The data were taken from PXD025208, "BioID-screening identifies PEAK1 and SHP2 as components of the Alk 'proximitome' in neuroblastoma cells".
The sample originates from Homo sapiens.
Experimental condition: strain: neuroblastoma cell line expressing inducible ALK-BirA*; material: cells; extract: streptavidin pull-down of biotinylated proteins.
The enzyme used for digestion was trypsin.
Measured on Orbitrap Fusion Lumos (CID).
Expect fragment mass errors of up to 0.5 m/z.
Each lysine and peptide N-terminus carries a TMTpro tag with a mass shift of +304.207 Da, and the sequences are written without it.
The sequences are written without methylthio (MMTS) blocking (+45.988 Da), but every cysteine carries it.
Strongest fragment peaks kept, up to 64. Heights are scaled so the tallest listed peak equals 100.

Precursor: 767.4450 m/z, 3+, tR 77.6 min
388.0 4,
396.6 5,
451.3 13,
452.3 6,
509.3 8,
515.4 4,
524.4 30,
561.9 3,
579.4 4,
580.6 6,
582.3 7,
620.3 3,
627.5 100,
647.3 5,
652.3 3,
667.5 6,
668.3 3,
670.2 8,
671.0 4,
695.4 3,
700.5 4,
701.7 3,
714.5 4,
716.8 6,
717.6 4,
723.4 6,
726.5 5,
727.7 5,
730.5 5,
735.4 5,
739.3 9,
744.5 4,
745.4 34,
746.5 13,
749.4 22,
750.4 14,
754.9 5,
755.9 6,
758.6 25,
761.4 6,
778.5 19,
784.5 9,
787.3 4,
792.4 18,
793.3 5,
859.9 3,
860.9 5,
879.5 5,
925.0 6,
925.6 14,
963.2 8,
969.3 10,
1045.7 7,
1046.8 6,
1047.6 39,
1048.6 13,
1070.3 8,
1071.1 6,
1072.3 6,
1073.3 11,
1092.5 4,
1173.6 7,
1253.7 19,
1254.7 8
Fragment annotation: 451.3 -> y1, 582.3 -> y2, 695.4 -> y3, 792.4 -> y4, 879.5 -> y5, 1047.6 -> y7, 524.4 -> y7^2, 778.5 -> y12^2, 745.4 -> b4, 1253.7 -> b9, 627.5 -> b9^2, 754.9 -> b12^2, 859.9 -> b14^2, 925.6 -> b15^2, 746.5 -> b4 13C, 793.3 -> y4 13C, 1048.6 -> y7 13C, 1254.7 -> b9 13C
Ranked matches:
1. ETPLPPSNLPASPLMK (high, 99%)
Mods: only the fixed ones
Calculated monoisotopic mass: 2299.3107 Da
Mass error: +1.1 ppm
Matched intensity: 54%
Protein: E3 ubiquitin-protein ligase TRIM13 (TRIM13, O60858)
Residues: 264-279
Organism: Homo sapiens
Precursor neutral mass: 2299.313 Da